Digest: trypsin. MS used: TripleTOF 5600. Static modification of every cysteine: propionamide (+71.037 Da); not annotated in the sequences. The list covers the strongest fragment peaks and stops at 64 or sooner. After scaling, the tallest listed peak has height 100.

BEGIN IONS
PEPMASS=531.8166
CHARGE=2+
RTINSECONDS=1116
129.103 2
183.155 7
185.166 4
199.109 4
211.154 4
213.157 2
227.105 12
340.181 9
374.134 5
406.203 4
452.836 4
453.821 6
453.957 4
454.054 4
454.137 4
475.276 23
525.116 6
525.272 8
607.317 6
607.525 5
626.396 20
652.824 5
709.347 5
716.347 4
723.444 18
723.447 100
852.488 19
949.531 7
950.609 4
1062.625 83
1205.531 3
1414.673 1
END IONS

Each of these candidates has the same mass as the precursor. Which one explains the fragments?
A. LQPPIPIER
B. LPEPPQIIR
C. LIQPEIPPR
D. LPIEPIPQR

B, that is, LPEPPQIIR.

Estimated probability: 98%
Fragment ions:
- 340.181: b3
- 475.276: y8^2
- 626.396: y5
- 723.447: y6
- 852.488: y7
- 949.531: y8
- 1062.625: prec